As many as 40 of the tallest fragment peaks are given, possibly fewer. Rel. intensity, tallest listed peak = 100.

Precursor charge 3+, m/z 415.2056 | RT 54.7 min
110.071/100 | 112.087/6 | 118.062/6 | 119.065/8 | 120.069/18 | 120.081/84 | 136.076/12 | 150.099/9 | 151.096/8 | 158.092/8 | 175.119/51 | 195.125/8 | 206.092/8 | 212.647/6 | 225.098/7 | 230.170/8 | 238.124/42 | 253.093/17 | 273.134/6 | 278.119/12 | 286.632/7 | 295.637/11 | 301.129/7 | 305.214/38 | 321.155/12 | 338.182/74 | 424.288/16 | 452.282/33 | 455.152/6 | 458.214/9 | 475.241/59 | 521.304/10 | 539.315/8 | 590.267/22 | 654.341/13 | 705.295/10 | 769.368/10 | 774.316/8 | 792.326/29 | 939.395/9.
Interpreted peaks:
- y1 +R, 175.119
- y2 +Y, 338.182
- y3 +H, 475.241
- y3++, 238.124
- y4 +D, 590.267
- y4++, 295.637
- y5 +D, 705.295
- y6 +S, 792.326
- b1 +(tmtpro)-F, 452.282
- b2 +S, 539.315
- b3 +D, 654.341
- b4 +D, 769.368
- y1-NH3, 158.092
- y2-NH3, 321.155
- y3-NH3, 458.214
- y4-H2O++, 286.632
- y6-H2O, 774.316
- b2-H2O, 521.304
- a1, 424.288
- internal DH-CO, 225.098
- internal DH, 253.093
- internal HY-CO, 273.134
- internal HY, 301.129
- internal SDDH, 455.152
- H immonium, 110.071
- R-NH3 immonium, 112.087
- F immonium, 120.081
- Y immonium, 136.076
- whole tag, 305.214
ID: (tmtpro)-FSDDHYR (almost certain, 99%)
Mods: a TMTpro tag on the N-terminus; Molecular formula: C49[13C]7H79N13[15N]2O17; Calculated monoisotopic mass: 1242.5954 Da; Matched intensity: 88%; From protein: NAD(P) transhydrogenase, mitochondrial (NNT, Q13423); Position in protein: 101-107; Protein's organism: Homo sapiens; Neutral mass: 1242.595 Da

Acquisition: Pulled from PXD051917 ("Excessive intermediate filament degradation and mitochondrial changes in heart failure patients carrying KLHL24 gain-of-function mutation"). Sample from Homo sapiens. Digestion enzyme: trypsin. The measurements used Orbitrap Exploris 480 as the mass spectrometer and HCD for fragmentation.